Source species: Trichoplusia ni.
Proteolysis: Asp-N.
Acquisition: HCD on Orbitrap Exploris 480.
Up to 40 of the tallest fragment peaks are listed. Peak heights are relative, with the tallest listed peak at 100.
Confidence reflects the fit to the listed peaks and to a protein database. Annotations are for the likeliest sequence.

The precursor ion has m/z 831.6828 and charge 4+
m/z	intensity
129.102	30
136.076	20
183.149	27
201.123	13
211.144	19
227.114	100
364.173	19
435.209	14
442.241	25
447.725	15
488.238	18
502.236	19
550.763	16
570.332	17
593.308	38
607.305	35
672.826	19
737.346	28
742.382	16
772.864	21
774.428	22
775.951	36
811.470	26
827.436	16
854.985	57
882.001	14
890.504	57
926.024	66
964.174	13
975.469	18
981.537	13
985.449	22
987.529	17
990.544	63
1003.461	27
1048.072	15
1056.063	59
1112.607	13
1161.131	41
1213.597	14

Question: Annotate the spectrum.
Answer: 227.114 (y2 +HA); 364.173 (y3 +H); 435.209 (y4 +A); 775.951 (y14++); 811.470 (y15++ +A); 854.985 (y16++ +S); 890.504 (y17++ +A); 926.024 (y18++ +A); 990.544 (y19++ +E); 1056.063 (y20++ +M); 1112.607 (y21++ +L); 1161.131 (y22++ +P); 774.428 (y22+++); 442.241 (b4); 570.332 (b5 +K); 742.382 (b7 +GD); 1003.461 (b9 +C[Carbamidomethyl]T); 502.236 (b9++); 550.763 (b10++ +P); 1213.597 (b11 +L); 607.305 (b11++); 672.826 (b12++ +M); 737.346 (b13++ +E); 772.864 (b14++ +A); 987.529 (b28+++); 981.537 (y19-H2O++); 985.449 (b9-H2O); 975.469 (a9); 183.149 (internal PL-CO); 211.144 (internal PL)

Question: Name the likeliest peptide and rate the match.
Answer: DRGIKGDC[Carbamidomethyl]TPLMEAASAGHVDIVRLLIAHHA
Match probability: 0.99

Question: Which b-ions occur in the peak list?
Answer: b4, b5, b7, b9, b10, b11, b12, b13, b14 and b28.

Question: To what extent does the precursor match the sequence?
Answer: Compared with the calculated m/z (831.6829), the error amounts to -0.2 ppm.

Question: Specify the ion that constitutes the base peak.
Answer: m/z 227.114 is labelled y2, which refers to the last 2 residues (HA), charge 1+.